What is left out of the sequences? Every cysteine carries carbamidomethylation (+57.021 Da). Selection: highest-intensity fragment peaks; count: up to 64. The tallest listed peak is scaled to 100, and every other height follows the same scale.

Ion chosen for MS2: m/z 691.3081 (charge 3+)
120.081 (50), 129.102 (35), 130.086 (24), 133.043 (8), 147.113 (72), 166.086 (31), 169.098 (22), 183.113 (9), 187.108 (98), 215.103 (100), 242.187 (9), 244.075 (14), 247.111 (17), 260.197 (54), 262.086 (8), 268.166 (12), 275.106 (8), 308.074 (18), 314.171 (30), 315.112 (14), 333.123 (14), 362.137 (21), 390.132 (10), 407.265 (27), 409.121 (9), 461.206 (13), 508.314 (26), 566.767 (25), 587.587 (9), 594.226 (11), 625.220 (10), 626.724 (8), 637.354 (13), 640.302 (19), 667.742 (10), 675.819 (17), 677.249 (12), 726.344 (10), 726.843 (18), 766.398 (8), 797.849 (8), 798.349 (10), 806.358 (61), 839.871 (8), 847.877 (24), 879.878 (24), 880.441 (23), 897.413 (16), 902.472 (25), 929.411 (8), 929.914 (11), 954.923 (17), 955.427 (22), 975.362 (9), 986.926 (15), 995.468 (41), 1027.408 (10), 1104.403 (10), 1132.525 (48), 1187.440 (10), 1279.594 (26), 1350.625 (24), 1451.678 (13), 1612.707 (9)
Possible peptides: {"VDVM(ox)CTAFHDNEETFLK": 0.99}
Modifications: oxidation on M4
Molecular formula: C89H134N22O31S2
Bond coverage: 16 of 16
Source protein: Albumin (ALB, P02768)
Protein positions: 144-160
Neutral mass: 2070.902 Da
Order not shown by the fragments: none
Peaks accounted for:
120.081 50 Imm-F
129.102 35 y1-H2O
130.086 24 y1-NH3
133.043 8 Imm-C(cam)
147.113 72 y1
166.086 31 unassigned
169.098 22 unassigned
183.113 9 unassigned
187.108 98 a2
215.103 100 b2
242.187 9 y2-H2O
244.075 14 int CT-H2O
247.111 17 int VM(ox)
260.197 54 y2
262.086 8 int CT
268.166 12 unassigned
275.106 8 unassigned
308.074 18 int M(ox)C
314.171 30 b3
315.112 14 int CTA-H2O
333.123 14 int CTA
362.137 21 int DVM(ox)
390.132 10 unassigned
407.265 27 y3
409.121 9 int M(ox)CT
461.206 13 b4
508.314 26 y4
566.767 25 y9 2+
587.587 9 unassigned
594.226 11 unassigned
625.220 10 unassigned
626.724 8 unassigned
637.354 13 y5
640.302 19 y10 2+
667.742 10 unassigned
675.819 17 y11 2+
677.249 12 unassigned
726.344 10 y12 2+
726.843 18 unassigned
766.398 8 y6
797.849 8 y13-NH3 2+
798.349 10 y13-NH3 2+ iso1
806.358 61 y13 2+
839.871 8 unassigned
847.877 24 y14-CH4SO 2+
879.878 24 y14 2+
880.441 23 y7
897.413 16 y15-CH4SO 2+
902.472 25 unassigned
929.411 8 y15 2+
929.914 11 y15 2+ iso1
954.923 17 y16-CH4SO 2+
955.427 22 y16-CH4SO 2+ iso1
975.362 9 unassigned
986.926 15 y16 2+
995.468 41 y8
1027.408 10 unassigned
1104.403 10 unassigned
1132.525 48 y9
1187.440 10 unassigned
1279.594 26 y10
1350.625 24 y11
1451.678 13 y12
1612.707 9 unassigned

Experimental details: Material from Homo sapiens was analysed. Experimental condition: clinical group: histologically normal; time: fetal; material: gut; extract: basic reversed-phase peptide fractionation; method: basic reversed-phase fractionation, LTQ Orbitrap Elite; fraction: 09. Fragmentation = HCD.